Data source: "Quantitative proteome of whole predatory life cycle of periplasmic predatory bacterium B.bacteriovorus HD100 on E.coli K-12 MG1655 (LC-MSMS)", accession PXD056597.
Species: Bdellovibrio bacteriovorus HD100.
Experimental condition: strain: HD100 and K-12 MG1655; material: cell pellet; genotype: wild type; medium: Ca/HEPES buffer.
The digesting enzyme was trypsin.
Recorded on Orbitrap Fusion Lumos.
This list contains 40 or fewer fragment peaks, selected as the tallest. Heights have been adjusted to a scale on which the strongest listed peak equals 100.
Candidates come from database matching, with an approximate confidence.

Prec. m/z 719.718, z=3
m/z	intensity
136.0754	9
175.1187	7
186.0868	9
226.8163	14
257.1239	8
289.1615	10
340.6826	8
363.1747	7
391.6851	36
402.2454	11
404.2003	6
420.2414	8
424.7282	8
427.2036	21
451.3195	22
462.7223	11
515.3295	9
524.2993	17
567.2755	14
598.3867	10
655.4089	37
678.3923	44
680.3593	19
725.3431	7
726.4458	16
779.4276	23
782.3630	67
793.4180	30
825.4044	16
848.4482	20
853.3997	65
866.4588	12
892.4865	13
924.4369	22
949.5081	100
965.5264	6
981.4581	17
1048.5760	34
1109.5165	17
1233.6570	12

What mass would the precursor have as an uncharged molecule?
Applying (m/z − 1.00728) × 3 yields 2156.132 Da.

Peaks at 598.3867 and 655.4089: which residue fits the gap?
The difference is 57.0222, which corresponds to glycine (G), residue mass 57.0215.

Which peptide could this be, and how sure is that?
[+304.2071]-M[+15.9949]DLVSVSTDYAGFK[+304.2071]
Match confidence: 98%

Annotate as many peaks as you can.
451.3195: y1, 598.3867: y2, 655.4089: y3, 726.4458: y4, 567.2755: b2, 680.3593: b3, 779.4276: b4, 866.4588: b5, 965.5264: b6, 848.4482: b5-H2O, 136.0754: imm. Y

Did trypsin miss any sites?
No site was missed.

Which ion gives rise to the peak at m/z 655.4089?
The ion y3 gives the peak at m/z 655.4089; it corresponds to the last 3 residues (GFK), charge 1+.

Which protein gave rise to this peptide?
enoyl-CoA hydratase (Bd1836, Q6MM12), residues 383 to 396.